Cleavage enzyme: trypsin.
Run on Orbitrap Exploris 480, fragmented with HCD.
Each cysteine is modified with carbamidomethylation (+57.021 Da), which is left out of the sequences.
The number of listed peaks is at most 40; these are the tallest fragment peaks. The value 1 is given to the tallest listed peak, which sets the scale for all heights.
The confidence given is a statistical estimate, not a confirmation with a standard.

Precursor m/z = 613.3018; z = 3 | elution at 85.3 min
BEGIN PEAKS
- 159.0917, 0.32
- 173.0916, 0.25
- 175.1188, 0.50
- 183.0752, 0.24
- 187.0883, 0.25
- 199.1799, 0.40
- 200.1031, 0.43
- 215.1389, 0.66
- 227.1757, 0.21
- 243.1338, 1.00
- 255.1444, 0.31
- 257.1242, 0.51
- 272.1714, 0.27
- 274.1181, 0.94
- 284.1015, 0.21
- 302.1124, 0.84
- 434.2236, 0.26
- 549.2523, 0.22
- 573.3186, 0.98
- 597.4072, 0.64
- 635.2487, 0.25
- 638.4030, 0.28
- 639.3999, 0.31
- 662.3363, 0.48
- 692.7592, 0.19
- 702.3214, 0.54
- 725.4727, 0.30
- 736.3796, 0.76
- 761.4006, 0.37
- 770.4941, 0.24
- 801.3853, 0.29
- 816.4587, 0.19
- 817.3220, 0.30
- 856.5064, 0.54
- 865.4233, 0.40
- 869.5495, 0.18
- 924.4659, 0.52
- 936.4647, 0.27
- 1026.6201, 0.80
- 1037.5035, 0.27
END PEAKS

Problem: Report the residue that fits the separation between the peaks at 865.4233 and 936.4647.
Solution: The residue matching the gap of 71.0414 is alanine (A), residue mass 71.0371.

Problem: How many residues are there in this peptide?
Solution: 17 residues long.

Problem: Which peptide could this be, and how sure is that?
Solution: KGSGEGWVTAEYGMLPR
Assignment confidence: 0.99

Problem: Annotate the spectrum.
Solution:
175.1188	y1
272.1714	y2
573.3186	y5
736.3796	y6
865.4233	y7
936.4647	y8
1037.5035	y9
702.3214	b7
801.3853	b8
255.1444	b3-18
159.0917	imm W
Further peaks fit a co-eluting peptide: DWYVIDATDK, 2+, precursor 613.29. Ions: b2 302.1124, y4 434.2236, y5 549.2523, y6 662.3363, y7 761.4006, y8 924.4659